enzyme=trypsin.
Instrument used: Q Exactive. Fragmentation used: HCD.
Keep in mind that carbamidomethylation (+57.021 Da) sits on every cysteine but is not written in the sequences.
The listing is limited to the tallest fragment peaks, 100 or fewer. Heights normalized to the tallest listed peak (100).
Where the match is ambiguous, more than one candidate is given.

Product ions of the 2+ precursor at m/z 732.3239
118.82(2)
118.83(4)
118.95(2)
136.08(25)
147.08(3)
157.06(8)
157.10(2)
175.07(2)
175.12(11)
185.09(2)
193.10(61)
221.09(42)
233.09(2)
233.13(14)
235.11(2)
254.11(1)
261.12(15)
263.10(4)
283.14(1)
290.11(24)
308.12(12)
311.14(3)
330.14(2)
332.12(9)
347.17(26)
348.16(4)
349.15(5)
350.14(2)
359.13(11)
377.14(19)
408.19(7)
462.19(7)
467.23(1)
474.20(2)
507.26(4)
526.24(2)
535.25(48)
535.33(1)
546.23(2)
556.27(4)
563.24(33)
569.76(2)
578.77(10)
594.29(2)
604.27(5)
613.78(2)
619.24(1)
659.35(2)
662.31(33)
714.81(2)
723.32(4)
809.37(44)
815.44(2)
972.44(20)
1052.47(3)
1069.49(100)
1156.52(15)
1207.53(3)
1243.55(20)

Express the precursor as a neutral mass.
1462.633 Da, obtained as 2 × (m/z − 1.00728).

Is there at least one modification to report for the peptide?
No modifications to list.

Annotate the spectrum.
175.12 -> y1 +R; 347.17 -> y3 +GD; 462.19 -> y4 +D; 563.24 -> y5 +T; 662.31 -> y6 +V; 809.37 -> y7 +F; 972.44 -> y8 +Y; 1069.49 -> y9 +P; 535.25 -> y9 2+; 1156.52 -> y10 +S; 578.77 -> y10 2+; 1243.55 -> y11 +S; 221.09 -> b2 +GY; 308.12 -> b3 +S; 330.14 -> y3-NH3; 1052.47 -> y9-NH3; 526.24 -> y9-H2O 2+; 569.76 -> y10-H2O 2+; 290.11 -> b3-H2O; 377.14 -> b4-H2O; 474.20 -> b5-H2O; 193.10 -> a2; 723.32 -> parent-H2O 2+; 147.08 -> internal-SS-CO; 157.06 -> internal-SS-H2O; 157.10 -> internal-SP-CO; 175.07 -> internal-SS; 185.09 -> internal-SP; 233.13 -> internal-PY-CO; 261.12 -> internal-PY; 283.14 -> internal-YF-CO; 311.14 -> internal-YF; 348.16 -> internal-SPY; 408.19 -> internal-PYF; 507.26 -> internal-PYFV; 136.08 -> imm. Y

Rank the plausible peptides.
GYSSPYFVTDGDR (99%)